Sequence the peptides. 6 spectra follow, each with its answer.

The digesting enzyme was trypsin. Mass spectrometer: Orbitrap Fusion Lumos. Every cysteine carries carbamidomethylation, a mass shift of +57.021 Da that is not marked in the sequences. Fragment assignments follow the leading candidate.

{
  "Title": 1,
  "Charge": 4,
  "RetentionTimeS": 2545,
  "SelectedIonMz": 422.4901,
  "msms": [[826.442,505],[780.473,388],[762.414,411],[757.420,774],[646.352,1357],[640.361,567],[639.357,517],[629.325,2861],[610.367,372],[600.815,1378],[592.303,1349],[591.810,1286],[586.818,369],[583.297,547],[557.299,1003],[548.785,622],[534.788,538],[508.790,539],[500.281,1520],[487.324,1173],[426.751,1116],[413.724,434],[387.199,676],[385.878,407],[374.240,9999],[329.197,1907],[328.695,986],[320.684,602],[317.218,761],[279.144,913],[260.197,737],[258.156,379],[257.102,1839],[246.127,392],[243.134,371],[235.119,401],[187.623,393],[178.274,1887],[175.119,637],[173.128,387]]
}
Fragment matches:
y4^2 187.623
int. EL 243.134
b2 258.156
y2 260.197
y3 317.218
y4 374.240
b3 387.199
b7-H2O^2 426.751
y5 487.324
b4 500.281
b9-NH3^2 548.785
b9^2 557.299
b10-H2O^2 591.810
b10-NH3^2 592.303
b10^2 600.815
b5 629.325
b6 757.420
Possible peptides:
1) TRELEKLENSLGGIK (confidence 99%)
Order not fixed by the main ion series: T1-R2, L7-N9, I14-K15

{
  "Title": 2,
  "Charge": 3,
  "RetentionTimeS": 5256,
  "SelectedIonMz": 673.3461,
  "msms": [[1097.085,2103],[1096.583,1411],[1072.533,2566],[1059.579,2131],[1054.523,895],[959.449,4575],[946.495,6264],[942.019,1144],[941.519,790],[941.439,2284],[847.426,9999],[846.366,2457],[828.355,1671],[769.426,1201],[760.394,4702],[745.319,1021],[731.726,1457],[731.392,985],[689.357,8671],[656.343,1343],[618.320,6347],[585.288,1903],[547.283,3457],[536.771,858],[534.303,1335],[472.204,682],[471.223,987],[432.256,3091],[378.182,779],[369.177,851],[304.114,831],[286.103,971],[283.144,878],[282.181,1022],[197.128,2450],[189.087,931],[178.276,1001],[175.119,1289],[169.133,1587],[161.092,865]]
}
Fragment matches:
a2 161.092
y1 175.119
b2 189.087
int. PAL 282.181
b3-H2O 286.103
b3 304.114
y4 432.256
b5 472.204
y5 547.283
b6 585.288
y6 618.320
int. PALCTL 656.343
y7 689.357
b7 745.319
y8 760.394
b8-H2O 828.355
b8 846.366
y9 847.426
b9-H2O 941.439
y10 946.495
b9 959.449
b10-H2O 1054.523
y11 1059.579
b10 1072.533
Possible peptides:
1) TSDPALCTLIVSAAADSAVR (confidence 99%)
Order not fixed by the main ion series: T1-S2, P4-A5, S17-V19

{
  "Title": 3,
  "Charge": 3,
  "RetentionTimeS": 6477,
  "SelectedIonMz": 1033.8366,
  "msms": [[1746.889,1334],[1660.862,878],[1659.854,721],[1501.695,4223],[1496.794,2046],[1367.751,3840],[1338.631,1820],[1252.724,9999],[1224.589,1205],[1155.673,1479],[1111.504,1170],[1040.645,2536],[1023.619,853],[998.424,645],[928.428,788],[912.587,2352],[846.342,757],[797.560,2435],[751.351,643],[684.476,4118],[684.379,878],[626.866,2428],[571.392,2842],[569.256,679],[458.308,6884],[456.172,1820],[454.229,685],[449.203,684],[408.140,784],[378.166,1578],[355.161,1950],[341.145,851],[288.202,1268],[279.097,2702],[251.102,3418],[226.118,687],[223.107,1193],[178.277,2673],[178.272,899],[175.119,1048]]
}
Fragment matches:
y1 175.119
a2 251.102
b2 279.097
y2 288.202
int. PDQ 341.145
b3 378.166
int. YED 408.140
b4 449.203
int. DPDQ 456.172
y4 458.308
int. PDQDI 569.256
y5 571.392
y11^2 626.866
y12^2 684.379
y6 684.476
y7 797.560
b8-NH3 846.342
y8 912.587
y9-NH3 1023.619
y9 1040.645
y10 1155.673
y11 1252.724
y12 1367.751
y13 1496.794
y14 1659.854
y14+i 1660.862
y15 1746.889
Possible peptides:
1) DYVANGGWETFLSYEDPDQDILIGLLR (confidence 99%)
Order not fixed by the main ion series: D1-Y2, N5-L12, G24-L25

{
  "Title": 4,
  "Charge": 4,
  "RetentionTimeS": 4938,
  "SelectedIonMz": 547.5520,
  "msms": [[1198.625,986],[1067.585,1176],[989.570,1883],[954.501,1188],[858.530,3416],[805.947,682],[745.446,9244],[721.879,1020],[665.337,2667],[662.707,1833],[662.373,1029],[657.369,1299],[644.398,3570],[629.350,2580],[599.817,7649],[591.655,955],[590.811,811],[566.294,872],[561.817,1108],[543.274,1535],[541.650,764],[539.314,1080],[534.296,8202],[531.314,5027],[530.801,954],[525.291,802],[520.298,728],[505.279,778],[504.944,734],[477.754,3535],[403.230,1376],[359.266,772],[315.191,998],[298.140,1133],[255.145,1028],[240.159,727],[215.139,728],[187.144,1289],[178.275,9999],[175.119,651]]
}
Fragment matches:
int. LT-CO 187.144
int. LT 215.139
int. PAE 298.140
y3 359.266
b9^2 477.754
b10-H2O^2 525.291
y5 531.314
b10^2 534.296
b11-H2O^2 590.811
b11^2 599.817
y6 644.398
b6 657.369
b12^2 665.337
b13^2 721.879
y7 745.446
y8 858.530
b9 954.501
y9 989.570
b10 1067.585
b11 1198.625
Possible peptides:
1) RKGDLSPAELMMLTIGDVIK (confidence 90%)
Order not fixed by the main ion series: R1-S6, P7-E9, G16-D17, V18-K20

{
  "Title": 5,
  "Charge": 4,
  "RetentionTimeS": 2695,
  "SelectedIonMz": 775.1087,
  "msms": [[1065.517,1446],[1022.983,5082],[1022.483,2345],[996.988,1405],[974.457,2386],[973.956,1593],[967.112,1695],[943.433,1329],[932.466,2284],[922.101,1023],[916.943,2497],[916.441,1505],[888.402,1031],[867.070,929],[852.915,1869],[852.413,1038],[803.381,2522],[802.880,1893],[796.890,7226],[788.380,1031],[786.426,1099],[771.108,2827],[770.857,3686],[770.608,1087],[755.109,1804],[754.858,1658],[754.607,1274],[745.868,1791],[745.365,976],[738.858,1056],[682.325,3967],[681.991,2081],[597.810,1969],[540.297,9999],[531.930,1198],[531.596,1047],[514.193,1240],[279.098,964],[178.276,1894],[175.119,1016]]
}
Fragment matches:
y1 175.119
int. PWDD 514.193
y12^3 531.596
y12^3+i 531.930
y8^2 540.297
y9^2 597.810
parent-H2O^4 770.608
parent-NH3^4 770.857
parent-NH3^4+i 771.108
y6 786.426
y12-NH3^2 788.380
y12^2 796.890
y15^2 932.466
y16^2 996.988
y17^2 1065.517
Possible peptides:
1) QAAFQM(ox)QM(ox)HESALPWDDHRPQVTWR (confidence 90%)
Order not fixed by the main ion series: Q1-M8, S11-L13, P14-D16, H18-R19, P20-W24

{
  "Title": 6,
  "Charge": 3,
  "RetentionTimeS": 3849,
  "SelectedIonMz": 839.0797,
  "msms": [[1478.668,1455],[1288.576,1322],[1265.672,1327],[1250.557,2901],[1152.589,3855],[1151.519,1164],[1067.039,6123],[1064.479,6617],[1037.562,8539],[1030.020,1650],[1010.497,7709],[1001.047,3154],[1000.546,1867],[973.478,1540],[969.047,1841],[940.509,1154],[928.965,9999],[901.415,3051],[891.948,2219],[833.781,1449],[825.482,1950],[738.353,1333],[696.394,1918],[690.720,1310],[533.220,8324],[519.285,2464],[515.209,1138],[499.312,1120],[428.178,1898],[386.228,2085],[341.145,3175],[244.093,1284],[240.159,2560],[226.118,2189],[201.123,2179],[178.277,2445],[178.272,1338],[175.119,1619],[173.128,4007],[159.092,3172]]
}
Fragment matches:
immonium W 159.092
y11^2 519.285
b7 738.353
y9 825.482
b8 901.415
y10 940.509
y11 1037.562
b9 1064.479
y12 1152.589
b10 1250.557
y13 1265.672
b12 1478.668
Possible peptides:
1) HLGQTSNYYWIDPDGSGPLGPLK (confidence 90%)
Order not fixed by the main ion series: H1-N7, G15-K23